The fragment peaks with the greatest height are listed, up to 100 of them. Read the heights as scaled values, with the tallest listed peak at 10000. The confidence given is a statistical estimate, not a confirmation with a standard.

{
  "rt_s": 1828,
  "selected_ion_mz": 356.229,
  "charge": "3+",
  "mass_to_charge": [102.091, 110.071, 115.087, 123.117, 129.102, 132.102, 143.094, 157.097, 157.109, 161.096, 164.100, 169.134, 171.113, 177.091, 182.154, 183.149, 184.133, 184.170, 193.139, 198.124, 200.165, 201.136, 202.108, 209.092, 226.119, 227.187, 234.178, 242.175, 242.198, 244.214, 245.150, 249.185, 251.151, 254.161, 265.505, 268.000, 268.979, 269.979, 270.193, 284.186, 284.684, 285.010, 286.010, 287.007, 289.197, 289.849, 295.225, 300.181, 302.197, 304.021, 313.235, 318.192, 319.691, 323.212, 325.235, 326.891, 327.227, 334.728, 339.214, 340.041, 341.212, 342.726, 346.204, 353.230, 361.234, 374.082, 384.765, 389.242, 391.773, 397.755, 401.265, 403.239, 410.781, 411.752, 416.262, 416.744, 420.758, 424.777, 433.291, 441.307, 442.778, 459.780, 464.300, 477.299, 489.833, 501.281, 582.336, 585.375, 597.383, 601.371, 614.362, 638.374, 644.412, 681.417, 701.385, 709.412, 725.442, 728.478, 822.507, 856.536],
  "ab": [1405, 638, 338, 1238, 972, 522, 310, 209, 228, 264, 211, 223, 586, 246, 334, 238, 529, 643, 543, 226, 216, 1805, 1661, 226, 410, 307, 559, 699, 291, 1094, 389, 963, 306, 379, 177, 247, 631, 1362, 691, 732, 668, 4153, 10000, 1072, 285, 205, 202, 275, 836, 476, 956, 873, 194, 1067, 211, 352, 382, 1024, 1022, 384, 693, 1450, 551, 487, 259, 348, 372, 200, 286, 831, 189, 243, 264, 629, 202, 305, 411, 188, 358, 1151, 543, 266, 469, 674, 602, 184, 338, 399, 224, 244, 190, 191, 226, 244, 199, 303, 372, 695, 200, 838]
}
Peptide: IPQQRKALL
P(correct): 90%
Close rivals: none found
Modified residues: none; Chemical formula: C48H87N15O12; Monoisotopic mass: 1065.6659 Da; Matched intensity: 6%; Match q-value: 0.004; Protein match: Growth factor receptor-bound protein 10 (GRB10, Q13322); Protein positions: 409-417; Order not shown by the fragments: Q4-A7
Annotation:
856.536,y7
728.478,y6
477.299,y8^2
411.752,b7^2
132.102,y1
459.780,b8-17^2
403.239,b7-17^2
183.149,a2

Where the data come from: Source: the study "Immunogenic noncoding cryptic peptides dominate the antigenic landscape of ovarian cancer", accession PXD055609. Taxonomy: Homo sapiens. The study asks whether HLA class I presents immunogenic cryptic peptides from noncoding genomic regions in ovarian cancer. HLA-I immunopeptidomics combined with RNA sequencing was applied to five metastatic ovarian tumors, and prioritized cryptic peptides were tested for stimulation of autologous CD8+ T cells. Sample conditions: clinical group: metastatic ovarian cancer; extract: HLA class I immunopeptidome. Was there a digestion step? No, the peptides were measured without protease treatment. Fragmentation was carried out by HCD, with Orbitrap Eclipse as the instrument.